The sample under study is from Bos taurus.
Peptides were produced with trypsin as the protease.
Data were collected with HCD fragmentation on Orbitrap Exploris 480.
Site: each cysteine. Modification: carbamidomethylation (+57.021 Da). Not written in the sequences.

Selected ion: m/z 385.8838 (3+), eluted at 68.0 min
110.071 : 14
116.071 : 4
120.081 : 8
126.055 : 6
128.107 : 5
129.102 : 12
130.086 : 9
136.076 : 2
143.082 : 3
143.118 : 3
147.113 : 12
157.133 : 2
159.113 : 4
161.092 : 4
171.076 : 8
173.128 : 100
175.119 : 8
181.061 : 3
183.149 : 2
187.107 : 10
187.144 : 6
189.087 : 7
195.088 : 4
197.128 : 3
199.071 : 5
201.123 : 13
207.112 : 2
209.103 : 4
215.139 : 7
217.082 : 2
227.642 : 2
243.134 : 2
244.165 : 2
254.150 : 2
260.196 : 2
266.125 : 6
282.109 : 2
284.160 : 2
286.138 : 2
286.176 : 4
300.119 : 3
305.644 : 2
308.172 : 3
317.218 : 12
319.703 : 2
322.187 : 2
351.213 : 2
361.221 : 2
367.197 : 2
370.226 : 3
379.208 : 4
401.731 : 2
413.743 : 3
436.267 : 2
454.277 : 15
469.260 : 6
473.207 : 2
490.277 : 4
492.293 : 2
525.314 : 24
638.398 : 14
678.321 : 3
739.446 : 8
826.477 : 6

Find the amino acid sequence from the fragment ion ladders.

The precursor at m/z 385.8838, charge 3+, has a neutral mass of 1154.630 Da.

Stepping through the y ions from the C-terminus, beginning from water plus a proton (19.018):
y1 147.113: +128.095 = K
y2 260.196: +113.083 = L/I
y3 317.218: +57.022 = G
y4 454.277: +137.059 = H
y5 525.314: +71.037 = A
y6 638.398: +113.084 = L/I
y7 739.446: +101.048 = T
y8 826.477: +87.031 = S
From the final y ion to the full peptide (MH+): 329.16 = residues not identified by this step

What the steps support is [329.16 Da]STLAHGLK; they leave the rest open. Read L as L or I.

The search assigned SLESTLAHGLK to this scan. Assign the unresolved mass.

Gap 329.16 -> SLE (329.159)
Whole peptide: calculated 1154.630 Da, measured 1154.630.

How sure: 0.99
Peak assignments: 110.071: immonium H, 129.102: y1-H2O, 130.086: y1-NH3, 147.113: y1, 159.113: y3(2+), 161.092: int. ST-CO, 171.076: int. ST-H2O, 173.128: a2, 187.144: int. TL-CO, 189.087: int. ST, 195.088: int. HG, 197.128: int. TL-H2O, 199.071: int. ES-H2O, 201.123: b2, 209.103: int. AH, 215.139: int. TL, 217.082: int. ES, 227.642: y4(2+), 243.134: int. LE, 260.196: y2, 266.125: int. AHG, 286.176: int. TLA, 308.172: int. HGL, 317.218: y3, 319.703: y6(2+), 322.187: int. LAH, 361.221: y7-H2O(2+), 370.226: y7(2+), 379.208: int. LAHG, 413.743: y8(2+), 436.267: y4-H2O, 454.277: y4, 469.260: y9-H2O(2+), 525.314: y5, 638.398: y6, 739.446: y7, 826.477: y8